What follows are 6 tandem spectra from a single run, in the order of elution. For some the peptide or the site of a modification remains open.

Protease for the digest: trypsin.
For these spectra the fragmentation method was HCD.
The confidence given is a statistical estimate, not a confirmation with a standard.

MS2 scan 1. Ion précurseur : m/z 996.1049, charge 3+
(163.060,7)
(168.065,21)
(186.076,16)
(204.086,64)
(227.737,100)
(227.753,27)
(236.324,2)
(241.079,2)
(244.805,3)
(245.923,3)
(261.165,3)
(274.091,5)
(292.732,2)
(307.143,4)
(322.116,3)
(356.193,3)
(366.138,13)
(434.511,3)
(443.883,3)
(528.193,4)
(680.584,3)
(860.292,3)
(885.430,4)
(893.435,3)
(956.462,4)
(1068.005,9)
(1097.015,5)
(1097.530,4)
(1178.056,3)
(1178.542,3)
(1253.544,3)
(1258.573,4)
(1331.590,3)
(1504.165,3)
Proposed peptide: LNQASFHSAPNVN[Glycan:HexNAc2Hex4Fuc1]VC[Carbamidomethyl]K (90%)
Error: +0.7 ppm
Backbone bonds with an ion: 4 of 15
Labelled peaks: oxonium HexNAc-2H2O (168.065), oxonium HexNAc-H2O (186.076), oxonium HexNAc (204.086), y2 (307.143), b3 (356.193), oxonium HexHexNAc (366.138), oxonium Hex2HexNAc (528.193), b8 (885.430), Y0++ (893.435), b9 (956.462), Y1+Fuc++ (1068.005), Y4++ (1258.573)

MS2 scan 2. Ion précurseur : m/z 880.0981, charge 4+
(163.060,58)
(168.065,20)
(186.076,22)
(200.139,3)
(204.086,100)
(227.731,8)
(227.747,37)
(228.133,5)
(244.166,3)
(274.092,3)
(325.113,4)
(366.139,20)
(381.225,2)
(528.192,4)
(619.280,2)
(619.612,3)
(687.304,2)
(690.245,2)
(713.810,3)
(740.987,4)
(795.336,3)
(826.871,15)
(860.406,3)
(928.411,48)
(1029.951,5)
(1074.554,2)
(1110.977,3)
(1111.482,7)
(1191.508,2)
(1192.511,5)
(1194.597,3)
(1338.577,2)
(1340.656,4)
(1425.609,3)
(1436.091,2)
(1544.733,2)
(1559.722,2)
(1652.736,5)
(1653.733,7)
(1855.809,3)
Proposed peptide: N[Glycan:HexNAc2Hex9]LSFSEDGYQMHPK (90%)
Error: -0.3 ppm
Backbone bonds with an ion: 6 of 13
Labelled peaks: oxonium HexNAc-2H2O (168.065), oxonium HexNAc-H2O (186.076), a2 (200.139), oxonium HexNAc (204.086), b2 (228.133), y2 (244.166), oxonium HexHexNAc (366.139), y3 (381.225), oxonium Hex2HexNAc (528.192), Y1+++ (619.280), Y1+++ M+1 (619.612), Y3+++ (740.987), Y0++ (826.871), y7 (860.406), Y1++ (928.411), Y2++ (1029.951), Y3++ (1110.977), Y3++ M+1 (1111.482), y10 (1191.508), y11 (1338.577), y12 (1425.609), Y0 (1652.736), Y0 M+1 (1653.733), Y1 (1855.809)

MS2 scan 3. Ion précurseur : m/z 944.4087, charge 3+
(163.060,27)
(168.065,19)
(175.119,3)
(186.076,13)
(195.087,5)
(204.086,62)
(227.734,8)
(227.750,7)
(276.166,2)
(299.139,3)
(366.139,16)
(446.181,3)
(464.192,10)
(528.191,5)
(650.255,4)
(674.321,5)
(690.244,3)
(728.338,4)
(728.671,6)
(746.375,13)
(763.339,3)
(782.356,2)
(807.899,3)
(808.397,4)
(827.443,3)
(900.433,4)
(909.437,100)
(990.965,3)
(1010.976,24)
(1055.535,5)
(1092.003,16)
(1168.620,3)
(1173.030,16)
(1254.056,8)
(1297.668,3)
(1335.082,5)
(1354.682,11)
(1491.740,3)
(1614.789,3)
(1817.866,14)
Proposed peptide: YYHGELSYLN[Glycan:HexNAc2Hex5]VTR (90%)
Error: -0.8 ppm
Backbone bonds with an ion: 5 of 12
Labelled peaks: oxonium HexNAc-2H2O (168.065), y1 (175.119), oxonium HexNAc-H2O (186.076), int. HG (195.087), oxonium HexNAc (204.086), y2 (276.166), a2 (299.139), oxonium HexHexNAc (366.139), b3-H2O (446.181), b3 (464.192), oxonium Hex2HexNAc (528.191), b5 (650.255), Y2+++ (674.321), Y3+++ (728.338), Y3+++ M+1 (728.671), b6 (763.339), Y4+++ (782.356), Y0++ (807.899), Y0++ M+1 (808.397), Y1++ (909.437), Y2++ (1010.976), Y3++ (1092.003), Y4++ (1173.030), Y5++ (1254.056), Y0 (1614.789), Y1 (1817.866)

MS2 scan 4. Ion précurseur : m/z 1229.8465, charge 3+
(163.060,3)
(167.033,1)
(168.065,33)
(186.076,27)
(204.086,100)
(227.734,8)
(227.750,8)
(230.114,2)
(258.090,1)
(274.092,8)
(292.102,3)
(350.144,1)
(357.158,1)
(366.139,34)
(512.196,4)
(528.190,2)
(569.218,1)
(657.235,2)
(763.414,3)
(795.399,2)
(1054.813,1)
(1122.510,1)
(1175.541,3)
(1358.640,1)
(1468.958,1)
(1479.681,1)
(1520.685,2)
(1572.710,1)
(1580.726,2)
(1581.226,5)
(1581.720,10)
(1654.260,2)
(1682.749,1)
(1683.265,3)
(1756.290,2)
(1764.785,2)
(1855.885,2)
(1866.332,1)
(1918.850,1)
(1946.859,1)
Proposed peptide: no confident match

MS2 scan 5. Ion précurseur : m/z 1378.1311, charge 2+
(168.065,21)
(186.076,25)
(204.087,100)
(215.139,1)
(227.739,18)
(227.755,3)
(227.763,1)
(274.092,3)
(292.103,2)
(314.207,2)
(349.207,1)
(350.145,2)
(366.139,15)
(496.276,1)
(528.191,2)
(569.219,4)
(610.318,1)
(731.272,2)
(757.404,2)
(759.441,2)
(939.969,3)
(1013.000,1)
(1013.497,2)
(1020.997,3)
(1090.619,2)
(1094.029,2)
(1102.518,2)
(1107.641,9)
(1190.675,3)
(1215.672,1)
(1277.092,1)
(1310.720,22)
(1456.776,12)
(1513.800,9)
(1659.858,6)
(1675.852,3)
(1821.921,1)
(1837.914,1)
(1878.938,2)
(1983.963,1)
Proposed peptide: VLTLANFTTK plus an N-glycan near 1648 Da; its composition is open (90%)
Labelled peaks: oxonium HexNAc-2H2O (168.065), oxonium HexNAc-H2O (186.076), oxonium HexNAc (204.087), int. LT (215.139), b3 (314.207), y3 (349.207), oxonium HexHexNAc (366.139), y4 (496.276), oxonium Hex2HexNAc (528.191), y5 (610.318), Y2++ (757.404), b7 (759.441), Y0 (1107.641), Y1 (1310.720), Y1+Fuc (1456.776), Y2 (1513.800), Y2+Fuc (1659.858), Y3 (1675.852), Y4 (1837.914)

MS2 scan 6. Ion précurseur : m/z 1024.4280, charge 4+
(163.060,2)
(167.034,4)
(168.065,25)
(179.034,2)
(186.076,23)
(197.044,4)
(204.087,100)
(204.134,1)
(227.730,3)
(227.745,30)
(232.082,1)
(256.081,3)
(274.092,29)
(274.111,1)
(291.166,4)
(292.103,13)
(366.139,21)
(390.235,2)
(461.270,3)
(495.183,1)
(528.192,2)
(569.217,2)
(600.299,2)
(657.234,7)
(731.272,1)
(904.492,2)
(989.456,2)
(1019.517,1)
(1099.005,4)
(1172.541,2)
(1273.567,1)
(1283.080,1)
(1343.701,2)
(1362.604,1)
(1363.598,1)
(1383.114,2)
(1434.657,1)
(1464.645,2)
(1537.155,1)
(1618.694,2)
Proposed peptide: TNSTC[Carbamidomethyl]SPNLDAC[Carbamidomethyl]LVAVSGK carrying about 2101 Da of N-glycan of unsettled composition (90%)
Labelled peaks: oxonium HexNAc-2H2O (168.065), oxonium HexNAc-H2O (186.076), oxonium HexNAc (204.087), y2 (204.134), oxonium NeuAc-H2O (274.092), y3 (291.166), oxonium NeuAc (292.103), oxonium HexHexNAc (366.139), y4 (390.235), y5 (461.270), oxonium Hex2HexNAc (528.192), oxonium HexHexNAcNeuAc (657.234), b7-NH3 (731.272), y9 (904.492), y10 (1019.517), Y1++ (1099.005), Y2+Fuc++ (1273.567), y13 (1343.701), Y4++ (1362.604)